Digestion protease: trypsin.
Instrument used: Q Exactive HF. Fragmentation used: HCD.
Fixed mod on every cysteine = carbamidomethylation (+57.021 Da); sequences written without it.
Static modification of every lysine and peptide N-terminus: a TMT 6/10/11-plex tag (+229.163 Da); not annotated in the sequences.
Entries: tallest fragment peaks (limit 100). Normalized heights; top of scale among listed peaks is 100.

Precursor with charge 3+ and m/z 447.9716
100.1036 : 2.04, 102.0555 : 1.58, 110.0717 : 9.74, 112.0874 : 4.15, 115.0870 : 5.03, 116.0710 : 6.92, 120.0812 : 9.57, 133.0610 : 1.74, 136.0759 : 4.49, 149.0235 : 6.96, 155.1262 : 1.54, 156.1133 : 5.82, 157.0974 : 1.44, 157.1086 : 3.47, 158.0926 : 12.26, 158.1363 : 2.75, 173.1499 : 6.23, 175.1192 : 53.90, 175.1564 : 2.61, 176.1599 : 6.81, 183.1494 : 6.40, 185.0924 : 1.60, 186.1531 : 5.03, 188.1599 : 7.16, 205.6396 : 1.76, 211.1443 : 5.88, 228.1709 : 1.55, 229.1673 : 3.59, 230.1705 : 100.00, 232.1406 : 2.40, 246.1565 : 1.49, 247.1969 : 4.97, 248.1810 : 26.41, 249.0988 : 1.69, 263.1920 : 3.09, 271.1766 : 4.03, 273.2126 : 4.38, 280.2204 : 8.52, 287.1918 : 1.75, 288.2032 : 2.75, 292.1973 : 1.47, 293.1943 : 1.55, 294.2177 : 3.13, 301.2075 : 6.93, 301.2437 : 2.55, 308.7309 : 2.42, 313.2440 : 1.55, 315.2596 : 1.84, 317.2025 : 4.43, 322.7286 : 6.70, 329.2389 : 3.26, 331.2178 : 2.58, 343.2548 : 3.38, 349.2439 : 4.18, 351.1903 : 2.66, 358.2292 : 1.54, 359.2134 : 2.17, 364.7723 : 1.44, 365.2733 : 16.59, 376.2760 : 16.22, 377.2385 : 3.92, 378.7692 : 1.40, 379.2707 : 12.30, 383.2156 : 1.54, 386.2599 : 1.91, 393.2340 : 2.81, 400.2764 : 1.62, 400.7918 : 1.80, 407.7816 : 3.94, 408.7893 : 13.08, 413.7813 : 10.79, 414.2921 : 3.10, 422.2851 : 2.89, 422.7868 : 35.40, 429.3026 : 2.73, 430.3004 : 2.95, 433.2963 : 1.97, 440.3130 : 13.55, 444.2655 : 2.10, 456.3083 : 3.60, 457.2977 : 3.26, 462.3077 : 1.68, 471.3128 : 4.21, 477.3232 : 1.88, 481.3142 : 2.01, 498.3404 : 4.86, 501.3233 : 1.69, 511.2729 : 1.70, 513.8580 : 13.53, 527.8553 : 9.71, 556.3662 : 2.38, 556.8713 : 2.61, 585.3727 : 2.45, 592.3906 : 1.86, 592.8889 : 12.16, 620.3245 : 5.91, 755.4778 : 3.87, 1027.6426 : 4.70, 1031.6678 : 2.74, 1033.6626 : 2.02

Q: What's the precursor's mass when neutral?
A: The calculation (m/z − 1.00728) × 3 returns 1340.893 Da.

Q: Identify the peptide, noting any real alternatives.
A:
1) KGLSPLLR, 0.99

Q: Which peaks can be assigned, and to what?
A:
m/z 175.1192: y1
m/z 288.2032: y2
m/z 498.3404: y4
m/z 585.3727: y5
m/z 755.4778: y7
m/z 294.2177: b1^2
m/z 322.7286: b2^2
m/z 379.2707: b3^2
m/z 422.7868: b4^2
m/z 471.3128: b5^2
m/z 527.8553: b6^2
m/z 157.1086: y1-18
m/z 158.0926: y1-17
m/z 271.1766: y2-17
m/z 481.3142: y4-17
m/z 413.7813: b4-18^2
m/z 462.3077: b5-18^2
m/z 112.0874: imm. R-17
m/z 230.1705: tag ion

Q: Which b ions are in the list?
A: b1, b2, b3, b4, b5 and b6.

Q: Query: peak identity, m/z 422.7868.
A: At m/z 422.7868: b4^2, corresponding to the first 4 residues (KGLS), charge 2+.

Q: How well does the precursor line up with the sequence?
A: Since the calculated m/z is 447.9709, the error works out to +1.5 ppm.